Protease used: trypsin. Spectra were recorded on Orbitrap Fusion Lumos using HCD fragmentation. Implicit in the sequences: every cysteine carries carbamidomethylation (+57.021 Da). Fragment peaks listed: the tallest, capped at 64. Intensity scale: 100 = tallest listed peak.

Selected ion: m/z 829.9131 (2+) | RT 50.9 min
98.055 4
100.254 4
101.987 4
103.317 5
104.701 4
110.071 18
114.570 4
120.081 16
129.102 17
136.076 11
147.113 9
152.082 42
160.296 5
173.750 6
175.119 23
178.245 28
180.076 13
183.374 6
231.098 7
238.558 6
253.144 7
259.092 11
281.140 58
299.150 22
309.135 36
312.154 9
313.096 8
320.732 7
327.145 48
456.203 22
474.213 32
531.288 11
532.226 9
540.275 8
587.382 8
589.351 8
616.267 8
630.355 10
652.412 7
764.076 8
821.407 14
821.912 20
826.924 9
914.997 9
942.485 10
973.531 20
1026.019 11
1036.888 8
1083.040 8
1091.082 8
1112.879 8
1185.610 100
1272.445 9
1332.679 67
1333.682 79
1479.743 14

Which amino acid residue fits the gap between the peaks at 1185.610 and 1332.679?
The gap comes to 147.069. The residue that fits is phenylalanine (F), residue mass 147.068.

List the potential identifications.
[Acetyl]-HFFPDTIEVAIGDR
Chance of being right: 0.85

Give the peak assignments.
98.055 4 unassigned
100.254 4 unassigned
101.987 4 unassigned
103.317 5 unassigned
104.701 4 unassigned
110.071 18 imm. H
114.570 4 unassigned
120.081 16 imm. F
129.102 17 unassigned
136.076 11 unassigned
147.113 9 unassigned
152.082 42 a1
160.296 5 unassigned
173.750 6 unassigned
175.119 23 y1
178.245 28 unassigned
180.076 13 b1
183.374 6 unassigned
231.098 7 unassigned
238.558 6 unassigned
253.144 7 unassigned
259.092 11 unassigned
281.140 58 unassigned
299.150 22 a2
309.135 36 b2-H2O
312.154 9 unassigned
313.096 8 unassigned
320.732 7 unassigned
327.145 48 b2
456.203 22 b3-H2O
474.213 32 b3
531.288 11 y5
532.226 9 unassigned
540.275 8 unassigned
587.382 8 unassigned
589.351 8 unassigned
616.267 8 unassigned
630.355 10 y6
652.412 7 unassigned
764.076 8 unassigned
821.407 14 unassigned
821.912 20 unassigned
826.924 9 unassigned
914.997 9 unassigned
942.485 10 unassigned
973.531 20 y9
1026.019 11 unassigned
1036.888 8 unassigned
1083.040 8 unassigned
1091.082 8 unassigned
1112.879 8 unassigned
1185.610 100 y11
1272.445 9 unassigned
1332.679 67 y12
1333.682 79 y12 13C
1479.743 14 y13